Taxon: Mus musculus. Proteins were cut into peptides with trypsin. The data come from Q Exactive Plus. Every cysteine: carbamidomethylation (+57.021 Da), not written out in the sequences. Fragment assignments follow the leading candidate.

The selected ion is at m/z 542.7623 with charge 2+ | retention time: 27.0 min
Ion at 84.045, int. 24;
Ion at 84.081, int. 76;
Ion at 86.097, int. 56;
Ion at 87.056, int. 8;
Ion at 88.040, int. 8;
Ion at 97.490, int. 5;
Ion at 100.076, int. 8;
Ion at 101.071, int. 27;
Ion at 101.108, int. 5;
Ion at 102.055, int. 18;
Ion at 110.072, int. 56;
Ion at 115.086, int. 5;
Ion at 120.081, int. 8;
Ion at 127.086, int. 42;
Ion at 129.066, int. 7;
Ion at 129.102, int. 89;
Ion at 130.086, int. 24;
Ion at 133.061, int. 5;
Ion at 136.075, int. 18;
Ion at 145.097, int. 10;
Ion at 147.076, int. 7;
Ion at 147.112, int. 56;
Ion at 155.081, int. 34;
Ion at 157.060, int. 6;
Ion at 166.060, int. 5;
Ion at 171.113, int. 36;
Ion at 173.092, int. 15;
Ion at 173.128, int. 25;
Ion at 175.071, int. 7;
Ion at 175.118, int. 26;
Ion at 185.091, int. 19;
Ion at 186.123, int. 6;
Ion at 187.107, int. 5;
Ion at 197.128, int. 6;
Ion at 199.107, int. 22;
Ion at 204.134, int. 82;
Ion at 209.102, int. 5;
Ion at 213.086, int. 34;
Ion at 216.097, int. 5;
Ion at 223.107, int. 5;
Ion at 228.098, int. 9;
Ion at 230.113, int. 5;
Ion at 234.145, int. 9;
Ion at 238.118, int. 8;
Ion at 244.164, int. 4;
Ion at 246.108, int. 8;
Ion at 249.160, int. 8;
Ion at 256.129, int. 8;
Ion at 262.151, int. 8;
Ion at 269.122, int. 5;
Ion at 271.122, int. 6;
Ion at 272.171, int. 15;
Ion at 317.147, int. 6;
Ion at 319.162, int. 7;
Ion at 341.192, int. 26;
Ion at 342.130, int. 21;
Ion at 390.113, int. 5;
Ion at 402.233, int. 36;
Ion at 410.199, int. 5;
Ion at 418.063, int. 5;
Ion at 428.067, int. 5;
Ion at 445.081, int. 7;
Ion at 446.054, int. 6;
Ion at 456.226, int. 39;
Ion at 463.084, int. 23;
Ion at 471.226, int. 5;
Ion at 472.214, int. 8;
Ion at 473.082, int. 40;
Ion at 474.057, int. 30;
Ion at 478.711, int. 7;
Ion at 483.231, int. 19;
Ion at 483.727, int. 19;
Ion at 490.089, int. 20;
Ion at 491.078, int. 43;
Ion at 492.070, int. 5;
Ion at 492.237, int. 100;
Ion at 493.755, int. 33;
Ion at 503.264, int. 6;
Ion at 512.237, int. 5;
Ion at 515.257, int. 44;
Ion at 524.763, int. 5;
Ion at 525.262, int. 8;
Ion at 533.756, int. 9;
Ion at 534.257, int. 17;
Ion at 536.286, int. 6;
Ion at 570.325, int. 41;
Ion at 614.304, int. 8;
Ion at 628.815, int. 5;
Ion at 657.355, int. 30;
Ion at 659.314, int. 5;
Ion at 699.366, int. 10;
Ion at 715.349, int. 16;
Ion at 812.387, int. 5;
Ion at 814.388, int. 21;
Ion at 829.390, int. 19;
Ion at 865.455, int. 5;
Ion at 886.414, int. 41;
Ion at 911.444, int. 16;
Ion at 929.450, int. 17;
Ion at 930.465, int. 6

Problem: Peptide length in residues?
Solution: 10 amino acid residues.

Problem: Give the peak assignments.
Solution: 84.08 immonium K-NH3, 87.06 immonium N, 101.11 immonium K, 110.07 immonium H, 129.10 y1-H2O, 130.09 y1-NH3, 147.11 y1, 171.11 a2, 186.12 y2-H2O, 187.11 y2-NH3, 199.11 b2, 204.13 y2, 238.12 b3-H2O, 256.13 b3, 269.12 PGN internal, 341.19 y3, 483.23 y9-H2O^2, 483.73 y9-NH3^2, 492.24 y9^2, 533.76 p-H2O^2, 614.30 y5, 715.35 y6, 829.39 y7, 886.41 y8

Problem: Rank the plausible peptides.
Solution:
- TPGNTSWHGK (high, 99%)

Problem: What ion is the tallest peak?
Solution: Peak at m/z 492.237, assigned y9^2: the last 9 residues (PGNTSWHGK), charge 2+.

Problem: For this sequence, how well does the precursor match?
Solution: Calculation gives m/z 542.7622, hence an error of +0.3 ppm.

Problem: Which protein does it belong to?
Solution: Aprataxin and PNK-like factor (Aplf, Q9D842), residues 225 to 234.